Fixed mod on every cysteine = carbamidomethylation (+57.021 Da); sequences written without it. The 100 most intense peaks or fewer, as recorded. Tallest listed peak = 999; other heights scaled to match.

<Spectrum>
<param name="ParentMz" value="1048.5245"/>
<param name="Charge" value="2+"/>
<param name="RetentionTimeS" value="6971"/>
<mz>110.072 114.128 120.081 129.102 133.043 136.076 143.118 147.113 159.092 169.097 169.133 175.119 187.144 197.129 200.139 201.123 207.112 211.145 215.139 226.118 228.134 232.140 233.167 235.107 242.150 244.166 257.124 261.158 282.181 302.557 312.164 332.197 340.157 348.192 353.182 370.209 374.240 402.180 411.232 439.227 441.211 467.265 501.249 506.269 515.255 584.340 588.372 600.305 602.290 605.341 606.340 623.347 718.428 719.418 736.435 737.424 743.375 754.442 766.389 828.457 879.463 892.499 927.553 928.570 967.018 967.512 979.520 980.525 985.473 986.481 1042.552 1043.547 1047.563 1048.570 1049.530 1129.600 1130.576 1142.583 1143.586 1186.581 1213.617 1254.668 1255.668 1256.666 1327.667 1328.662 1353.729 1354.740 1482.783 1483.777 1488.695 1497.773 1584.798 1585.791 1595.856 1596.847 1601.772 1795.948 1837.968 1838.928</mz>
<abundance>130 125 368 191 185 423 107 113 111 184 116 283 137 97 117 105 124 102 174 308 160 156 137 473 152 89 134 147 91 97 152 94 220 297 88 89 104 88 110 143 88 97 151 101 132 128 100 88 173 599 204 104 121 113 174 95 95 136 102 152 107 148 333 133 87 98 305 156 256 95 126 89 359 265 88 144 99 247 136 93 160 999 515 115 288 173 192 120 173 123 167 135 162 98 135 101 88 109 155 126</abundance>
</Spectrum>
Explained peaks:
mz,ion
120.081,Imm-F
129.102,y1-H2O
136.076,Imm-Y
147.113,y1
207.112,a2
235.107,b2
348.192,b3
374.240,y3
588.372,y5
927.553,y8
1129.600,y10
1488.695,y13
1601.772,y14
Leading candidate: YALFLDDESDPLETLNLK
Match probability: 0.99
Mass error: -0.8 ppm
Bond coverage: 9 of 17
Species: Tenebrio molitor
Looks chimeric with: AGICVLEVPTIDLISPQDR (2+, m/z 1048.56): y1 175.119, b3 242.150, b4 402.180, b5 501.249, y4 515.255, y5 602.290, b7 743.375, y7 828.457, y11 1254.668, y12 1353.729, y13 1482.783, y14 1595.856

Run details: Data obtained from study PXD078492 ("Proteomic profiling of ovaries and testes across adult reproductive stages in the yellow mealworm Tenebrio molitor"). Derived from Tenebrio molitor. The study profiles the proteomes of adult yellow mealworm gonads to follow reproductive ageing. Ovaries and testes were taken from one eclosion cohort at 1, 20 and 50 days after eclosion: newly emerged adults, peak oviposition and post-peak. The peptides result from digestion with trypsin. For these measurements the instrument was Q Exactive HF and fragmentation was done by HCD.